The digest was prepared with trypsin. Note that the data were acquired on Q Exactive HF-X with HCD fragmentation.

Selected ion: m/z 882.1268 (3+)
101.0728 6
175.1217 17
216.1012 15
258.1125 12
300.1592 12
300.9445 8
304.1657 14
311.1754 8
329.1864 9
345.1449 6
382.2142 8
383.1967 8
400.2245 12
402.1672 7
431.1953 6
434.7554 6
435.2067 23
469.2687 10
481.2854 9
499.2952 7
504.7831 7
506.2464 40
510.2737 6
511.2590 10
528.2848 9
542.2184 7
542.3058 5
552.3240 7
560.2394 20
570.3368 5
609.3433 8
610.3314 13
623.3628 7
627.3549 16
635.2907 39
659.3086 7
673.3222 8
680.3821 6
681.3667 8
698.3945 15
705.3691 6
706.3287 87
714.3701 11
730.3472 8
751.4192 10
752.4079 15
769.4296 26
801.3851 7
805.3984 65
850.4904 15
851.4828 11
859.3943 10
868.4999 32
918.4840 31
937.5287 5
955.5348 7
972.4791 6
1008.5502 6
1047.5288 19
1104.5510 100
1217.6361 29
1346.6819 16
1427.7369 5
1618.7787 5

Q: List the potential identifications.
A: {"QSIAQVAAVSAGSQEIGELVAEAMER": "very high"}

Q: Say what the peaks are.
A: 1104.55 (y10), 706.33 (y6), 805.40 (y7), 506.25 (y4), 635.29 (y5), 868.50 (b9), 918.48 (y8), 1217.64 (y11), 769.43 (b8), 435.21 (y3), 1047.53 (y9), 175.12 (y1), 627.35 (b6), 1346.68 (y12), 850.49 (b9-H2O), 216.10 (b2), 698.39 (b7), 752.41 (b8-NH3), 304.17 (y2), 610.33 (b6-NH3), 400.22 (b4), 300.16 (internal EIG), 258.11 (internal QE), 751.42 (b8-H2O), 511.26 (b5-NH3), 528.28 (b5), 329.19 (b3), 609.34 (b6-H2O), 383.20 (b4-NH3), 681.37 (b7-NH3), 382.21 (b4-H2O), 311.18 (b3-H2O), 402.17 (internal GSQE), 801.39 (y15-NH3++), 955.53 (b10), 680.38 (b7-H2O), 510.27 (b5-H2O), 345.14 (internal SQE), 101.07 (a1), 1427.74 (b15), 937.53 (b10-H2O)

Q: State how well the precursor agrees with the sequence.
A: Calculation gives m/z 882.1131, hence an error of +15.6 ppm.

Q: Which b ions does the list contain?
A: b2, b3, b4, b5, b6, b7, b8, b9, b10 and b15.

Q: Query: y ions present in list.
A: y1, y2, y3, y4, y5, y6, y7, y8, y9, y10, y11 and y12.